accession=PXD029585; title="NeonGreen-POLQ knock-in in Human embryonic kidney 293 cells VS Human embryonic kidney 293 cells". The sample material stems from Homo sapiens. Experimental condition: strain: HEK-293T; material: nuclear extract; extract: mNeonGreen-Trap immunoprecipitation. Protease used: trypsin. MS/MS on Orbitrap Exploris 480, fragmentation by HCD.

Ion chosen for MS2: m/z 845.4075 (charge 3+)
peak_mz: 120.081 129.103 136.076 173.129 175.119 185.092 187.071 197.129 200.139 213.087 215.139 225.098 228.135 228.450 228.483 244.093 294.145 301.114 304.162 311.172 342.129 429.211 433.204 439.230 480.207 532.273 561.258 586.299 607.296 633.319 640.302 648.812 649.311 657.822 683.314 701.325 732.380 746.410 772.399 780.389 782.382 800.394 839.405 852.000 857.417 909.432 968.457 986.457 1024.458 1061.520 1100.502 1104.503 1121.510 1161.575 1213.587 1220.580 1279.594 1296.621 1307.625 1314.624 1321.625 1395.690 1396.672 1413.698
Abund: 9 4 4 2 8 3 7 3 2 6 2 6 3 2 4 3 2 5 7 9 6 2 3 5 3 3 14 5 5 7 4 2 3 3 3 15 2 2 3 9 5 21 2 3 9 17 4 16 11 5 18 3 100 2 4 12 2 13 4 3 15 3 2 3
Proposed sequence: HSTIFDVGENLTVPDEFTVEER, 0.99
Modified residues: none; Monoisotopic mass: 2533.1973 Da; Bonds covered: 19 of 21; Protein match: Mitochondrial adenyl nucleotide antiporter SLC25A25 (SLC25A25, Q6KCM7); Order not fixed by the main ion series: H1-S2, T3-I4
Peak identities: {"y1": 175.119, "y2": 304.162, "y3": 433.204, "y4": 532.273, "y5": 633.319, "y6": 780.389, "y7": 909.432, "y8": 1024.458, "y9": 1121.510, "y9²⁺": 561.258, "y10": 1220.580, "y11": 1321.625, "y14²⁺": 839.405, "b2": 225.098, "b4": 439.230, "b5": 586.299, "b6": 701.325, "b7": 800.394, "b8": 857.417, "b8²⁺": 429.211, "b9": 986.457, "b10": 1100.502, "b11": 1213.587, "b11²⁺": 607.296, "b12": 1314.624, "b12²⁺": 657.822, "b13": 1413.698, "b6-H2O": 683.314, "b7-H2O": 782.382, "b12-H2O": 1296.621, "b12-H2O²⁺": 648.812, "b12-NH3²⁺": 649.311, "b13-H2O": 1395.690, "b13-NH3": 1396.672, "a7": 772.399, "internal PD-CO": 185.092, "internal GE": 187.071, "internal VP": 197.129, "internal NL-CO": 200.139, "internal PD": 213.087, "internal TI": 215.139, "internal NL": 228.135, "internal EN": 244.093, "internal GEN": 301.114, "internal PDE": 342.129, "immonium F": 120.081}